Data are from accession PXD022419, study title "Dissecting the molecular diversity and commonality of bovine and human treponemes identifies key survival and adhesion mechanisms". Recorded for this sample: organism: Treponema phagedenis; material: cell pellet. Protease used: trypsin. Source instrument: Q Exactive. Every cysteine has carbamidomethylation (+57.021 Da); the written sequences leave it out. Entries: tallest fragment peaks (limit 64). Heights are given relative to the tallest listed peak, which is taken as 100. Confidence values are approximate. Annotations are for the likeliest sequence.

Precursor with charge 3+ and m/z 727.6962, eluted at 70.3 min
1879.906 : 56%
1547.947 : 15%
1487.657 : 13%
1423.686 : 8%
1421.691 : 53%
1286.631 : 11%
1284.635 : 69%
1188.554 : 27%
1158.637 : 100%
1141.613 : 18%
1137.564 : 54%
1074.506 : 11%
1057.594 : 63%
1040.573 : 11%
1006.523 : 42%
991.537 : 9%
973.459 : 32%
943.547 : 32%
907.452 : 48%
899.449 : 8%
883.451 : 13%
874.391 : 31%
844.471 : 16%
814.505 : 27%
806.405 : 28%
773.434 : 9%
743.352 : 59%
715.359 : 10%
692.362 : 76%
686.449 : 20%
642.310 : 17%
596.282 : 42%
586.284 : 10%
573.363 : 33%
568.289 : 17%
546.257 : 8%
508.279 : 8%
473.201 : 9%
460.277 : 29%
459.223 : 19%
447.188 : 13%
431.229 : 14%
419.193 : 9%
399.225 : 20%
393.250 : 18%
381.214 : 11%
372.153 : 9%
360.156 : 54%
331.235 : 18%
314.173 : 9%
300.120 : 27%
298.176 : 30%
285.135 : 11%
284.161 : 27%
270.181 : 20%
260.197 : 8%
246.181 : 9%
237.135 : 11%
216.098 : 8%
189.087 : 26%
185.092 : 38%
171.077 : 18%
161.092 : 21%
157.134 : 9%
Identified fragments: 246.181 y2 +VK; 393.250 y3 +F; 508.279 y4 +D; 692.362 y6 +PS; 806.405 y7 +N; 907.452 y8 +T; 1006.523 y9 +V; 1137.564 y10 +M; 1284.635 y11 +F; 1421.691 y12 +H; 1879.906 y16; 189.087 b2 +TS; 399.225 b4 +LP; 171.077 b2-H2O; 284.161 b3-H2O; 381.214 b4-H2O; 161.092 a2; 298.176 internal-SLP; 300.120 internal-PSD; 360.156 internal-PFD; 447.188 internal-PSDF; 459.223 internal-PFDV; 546.257 internal-PSDFV; 596.282 internal-PFDVH; 743.352 internal-PFDVHF
First choice: TSLPFDVHFMVTNPSDFVK [99%]
Explained intensity: 52%; Backbone bonds with an ion: 13 of 18; Protein match: Ribulose-phosphate 3-epimerase (rpe, A0A0B7GT17); Position in protein: 61-79; Order not shown by the fragments: T1-S2, F5-V7, P14-S15, V18-K19